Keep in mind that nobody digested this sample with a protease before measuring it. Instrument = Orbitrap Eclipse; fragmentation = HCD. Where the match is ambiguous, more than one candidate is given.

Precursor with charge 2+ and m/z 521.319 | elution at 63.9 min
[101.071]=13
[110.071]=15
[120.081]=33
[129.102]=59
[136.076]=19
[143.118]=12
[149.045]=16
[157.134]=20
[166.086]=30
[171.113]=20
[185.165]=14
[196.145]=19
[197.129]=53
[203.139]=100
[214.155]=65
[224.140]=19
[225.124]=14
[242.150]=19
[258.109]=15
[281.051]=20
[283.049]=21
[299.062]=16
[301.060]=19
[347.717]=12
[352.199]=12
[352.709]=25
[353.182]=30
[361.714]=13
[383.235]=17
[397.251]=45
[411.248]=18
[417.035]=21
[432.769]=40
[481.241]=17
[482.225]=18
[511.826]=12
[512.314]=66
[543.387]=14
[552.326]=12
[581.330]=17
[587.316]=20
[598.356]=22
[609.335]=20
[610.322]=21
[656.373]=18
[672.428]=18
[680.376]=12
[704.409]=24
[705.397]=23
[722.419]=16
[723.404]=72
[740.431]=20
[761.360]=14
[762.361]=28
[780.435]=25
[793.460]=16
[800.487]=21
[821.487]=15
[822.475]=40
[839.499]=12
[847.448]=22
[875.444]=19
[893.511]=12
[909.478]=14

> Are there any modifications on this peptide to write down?
No reportable modification.

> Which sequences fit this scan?
QLQEKLVAL
Estimated probability: 99%

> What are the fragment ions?
203.139,y2
543.387,y5
672.428,y6
800.487,y7
242.150,b2
740.431,b6
839.499,b7
224.140,b2-H2O
225.124,b2-NH3
352.199,b3-H2O
353.182,b3-NH3
481.241,b4-H2O
482.225,b4-NH3
609.335,b5-H2O
610.322,b5-NH3
722.419,b6-H2O
723.404,b6-NH3
361.714,b6-H2O^2+
821.487,b7-H2O
822.475,b7-NH3
411.248,b7-H2O^2+
893.511,b8-NH3
101.071,a1
214.155,a2
512.314,precursor-H2O^2+
143.118,int VA-CO
171.113,int VA
258.109,int QE

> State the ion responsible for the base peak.
The peak at m/z 203.139 comes from y2, that is, the last 2 residues (AL), charge 1+.

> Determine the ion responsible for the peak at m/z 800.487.
It is y7 at m/z 800.487: the last 7 residues (QEKLVAL), charge 1+.

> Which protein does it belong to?
Pleckstrin homology-like domain family B member 1 (PHLDB1, Q86UU1), residues 775 to 783.

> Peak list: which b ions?
b2, b6 and b7.